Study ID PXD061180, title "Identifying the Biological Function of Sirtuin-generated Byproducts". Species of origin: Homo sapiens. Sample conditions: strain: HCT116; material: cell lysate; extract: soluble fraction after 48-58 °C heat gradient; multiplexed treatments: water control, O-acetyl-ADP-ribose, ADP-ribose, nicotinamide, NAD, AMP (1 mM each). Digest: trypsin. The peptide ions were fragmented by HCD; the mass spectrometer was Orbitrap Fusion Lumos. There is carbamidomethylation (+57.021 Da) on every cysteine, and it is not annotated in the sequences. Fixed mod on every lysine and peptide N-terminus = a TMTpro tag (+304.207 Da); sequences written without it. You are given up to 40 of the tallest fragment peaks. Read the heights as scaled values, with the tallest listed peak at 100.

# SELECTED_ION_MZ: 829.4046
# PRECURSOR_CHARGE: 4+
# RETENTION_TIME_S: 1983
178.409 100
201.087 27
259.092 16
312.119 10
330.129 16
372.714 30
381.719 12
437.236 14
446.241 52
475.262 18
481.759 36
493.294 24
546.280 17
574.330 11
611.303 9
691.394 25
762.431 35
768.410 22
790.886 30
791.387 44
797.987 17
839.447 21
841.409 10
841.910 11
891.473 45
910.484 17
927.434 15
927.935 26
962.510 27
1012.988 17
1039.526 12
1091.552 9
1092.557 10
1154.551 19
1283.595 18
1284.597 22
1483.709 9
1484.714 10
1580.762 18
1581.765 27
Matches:
* STPTAEAEEAGIGDTPSLEDEAAGHVTQAR 99%
Mods: only the fixed ones; Formula: C131[13C]7H221N37[15N]2O55; Calculated mass: 3313.5871 Da; Share of listed intensity explained: 67%; Backbone bonds with an ion: 18 of 29; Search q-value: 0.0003; Precursor neutral mass: 3313.589 Da
Assigned peaks: 201.087: internal AE | 259.092: internal EE | 312.119: internal EAE-H2O | 330.129: internal EAE | 475.262: y4+ | 493.294: b2+ | 574.330: y5+ | 691.394: b4+ | 762.431: b5+ | 768.410: y7+ | 790.886: y15++ | 791.387: y15++ isotope | 839.447: y8+ | 841.409: y16++ | 841.910: y16++ isotope | 891.473: b6+ | 910.484: y9+ | 927.434: y18++ | 927.935: y18++ isotope | 962.510: b7+ | 1039.526: y10+ | 1091.552: b8+ | 1092.557: b8+ isotope | 1154.551: y11+ | 1283.595: y12+ | 1284.597: y12+ isotope | 1483.709: y14+ | 1484.714: y14+ isotope | 1580.762: y15+ | 1581.765: y15+ isotope